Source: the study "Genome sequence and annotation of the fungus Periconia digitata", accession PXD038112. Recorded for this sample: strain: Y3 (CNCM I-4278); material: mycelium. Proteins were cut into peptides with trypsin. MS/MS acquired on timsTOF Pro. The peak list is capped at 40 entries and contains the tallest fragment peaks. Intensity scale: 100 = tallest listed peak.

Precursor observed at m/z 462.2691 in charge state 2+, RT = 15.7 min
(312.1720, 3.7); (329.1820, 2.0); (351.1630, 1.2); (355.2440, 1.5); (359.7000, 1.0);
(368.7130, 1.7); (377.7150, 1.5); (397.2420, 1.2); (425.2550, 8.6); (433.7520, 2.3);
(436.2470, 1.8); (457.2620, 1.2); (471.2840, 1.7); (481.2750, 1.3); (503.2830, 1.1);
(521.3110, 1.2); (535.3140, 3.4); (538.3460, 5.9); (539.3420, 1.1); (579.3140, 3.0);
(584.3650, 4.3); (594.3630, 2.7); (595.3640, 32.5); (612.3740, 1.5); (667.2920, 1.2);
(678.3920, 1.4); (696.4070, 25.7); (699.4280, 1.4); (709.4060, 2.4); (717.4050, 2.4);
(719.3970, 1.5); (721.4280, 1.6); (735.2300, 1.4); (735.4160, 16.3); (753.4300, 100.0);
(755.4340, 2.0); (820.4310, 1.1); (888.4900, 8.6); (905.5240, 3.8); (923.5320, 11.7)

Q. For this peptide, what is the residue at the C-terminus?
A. Arginine, i.e. R.

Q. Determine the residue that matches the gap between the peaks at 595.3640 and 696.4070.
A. gap=101.0430; residue=threonine (T); residue mass=101.0477

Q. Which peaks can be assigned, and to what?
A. y2 (312.1720), y3 (425.2550), y4 (538.3460), y5 (595.3640), y6 (696.4070), y7 (753.4300), b4 (329.1820), b7 (612.3740), y4-NH3 (521.3110), y6-H2O (678.3920), y7-H2O (735.4160), y7-NH3++ (368.7130), b6-H2O (481.2750), b7-H2O (594.3630), parent (923.5320)

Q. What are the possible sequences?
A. GLGTGLLHR
Reliability: 0.99

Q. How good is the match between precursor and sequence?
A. The computed m/z is 462.2747; the error is therefore -12.1 ppm.

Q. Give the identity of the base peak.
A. That's y7 at m/z 753.4300, in other words the last 7 residues (GTGLLHR), charge 1+.

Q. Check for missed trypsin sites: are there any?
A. None were missed.

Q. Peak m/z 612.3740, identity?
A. Ion: b7. m/z: 612.3740. Corresponds to the first 7 residues (GLGTGLL), charge 1+.